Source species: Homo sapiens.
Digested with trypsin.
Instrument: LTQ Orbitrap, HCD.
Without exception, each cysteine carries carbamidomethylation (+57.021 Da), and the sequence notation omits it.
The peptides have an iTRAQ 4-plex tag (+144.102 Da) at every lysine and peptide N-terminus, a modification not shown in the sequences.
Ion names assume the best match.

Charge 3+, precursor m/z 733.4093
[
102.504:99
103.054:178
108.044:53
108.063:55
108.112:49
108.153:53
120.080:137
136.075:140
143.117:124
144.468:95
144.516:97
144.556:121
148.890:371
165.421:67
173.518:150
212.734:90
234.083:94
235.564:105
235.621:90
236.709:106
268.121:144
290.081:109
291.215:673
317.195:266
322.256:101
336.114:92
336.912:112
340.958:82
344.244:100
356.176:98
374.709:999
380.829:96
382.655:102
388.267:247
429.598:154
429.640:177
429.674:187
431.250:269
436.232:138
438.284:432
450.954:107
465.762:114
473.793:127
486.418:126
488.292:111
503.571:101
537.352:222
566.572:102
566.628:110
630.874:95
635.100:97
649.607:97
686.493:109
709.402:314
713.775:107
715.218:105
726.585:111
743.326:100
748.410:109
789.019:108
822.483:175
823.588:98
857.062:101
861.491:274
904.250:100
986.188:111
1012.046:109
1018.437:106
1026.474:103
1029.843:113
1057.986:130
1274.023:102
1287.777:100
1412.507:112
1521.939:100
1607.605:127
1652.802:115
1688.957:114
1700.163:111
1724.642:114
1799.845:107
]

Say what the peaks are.
y1: 291.215
y2: 438.284
y3: 537.352
y5: 709.402
y6: 822.483
b3^2: 317.195
b4: 748.410
b4^2: 374.709
b5: 861.491
b5^2: 431.250
immonium F: 120.080

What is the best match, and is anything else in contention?
#1 TKDDIIICEIGDVFK | 99%

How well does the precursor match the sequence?
The calculated m/z equals 733.4083; accordingly, the error equals +1.4 ppm.

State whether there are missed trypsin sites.
1 missed: after K2.

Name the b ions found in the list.
b3, b4 and b5.

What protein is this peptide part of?
Sorting and assembly machinery component 50 homolog (SAMM50, Q9Y512), residues 58 to 72.